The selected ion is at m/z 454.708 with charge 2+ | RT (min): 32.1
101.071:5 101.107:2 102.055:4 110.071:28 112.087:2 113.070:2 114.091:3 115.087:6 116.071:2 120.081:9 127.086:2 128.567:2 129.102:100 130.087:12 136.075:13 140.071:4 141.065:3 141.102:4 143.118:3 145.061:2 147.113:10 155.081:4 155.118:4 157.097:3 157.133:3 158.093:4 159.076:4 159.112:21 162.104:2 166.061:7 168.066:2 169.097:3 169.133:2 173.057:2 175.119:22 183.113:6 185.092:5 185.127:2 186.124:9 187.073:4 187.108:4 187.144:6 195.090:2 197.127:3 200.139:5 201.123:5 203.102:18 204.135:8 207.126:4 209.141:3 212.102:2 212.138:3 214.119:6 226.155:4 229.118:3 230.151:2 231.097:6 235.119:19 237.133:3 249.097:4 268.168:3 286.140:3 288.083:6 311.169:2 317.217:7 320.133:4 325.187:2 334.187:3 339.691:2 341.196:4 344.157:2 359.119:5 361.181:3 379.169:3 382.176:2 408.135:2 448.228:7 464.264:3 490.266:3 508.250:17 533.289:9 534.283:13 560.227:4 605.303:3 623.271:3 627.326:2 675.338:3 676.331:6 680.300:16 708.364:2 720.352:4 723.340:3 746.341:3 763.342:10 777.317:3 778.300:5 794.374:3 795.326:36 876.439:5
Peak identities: 112.087: Imm-R-NH3 | 120.081: Imm-F | 158.093: y1-NH3 | 175.119: y1 | 201.123: a2 | 229.118: b2 | 286.140: b3 | 288.083: int N(deam)GD | 344.157: y3-NH3 | 361.181: y3 | 508.250: y4 | 680.300: y6 | 777.317: y7-H2O | 778.300: y7-NH3 | 795.326: y7
Candidates, best first:
* LN(deam)GDFADR [confident, 99%]
Molecular formula: C38H57N11O15; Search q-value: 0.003; Protein's organism: Cupriavidus metallidurans; Order not fixed by the main ion series: A6-D7

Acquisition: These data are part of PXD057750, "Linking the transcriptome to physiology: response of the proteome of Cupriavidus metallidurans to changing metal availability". The origin of the sample is Cupriavidus metallidurans CH34. Recorded for this sample: medium: Tris-buffered mineral salt medium with sodium gluconate. Peptides were generated by digestion with trypsin. The peptide ions were fragmented by HCD; the mass spectrometer was Orbitrap Exploris 480.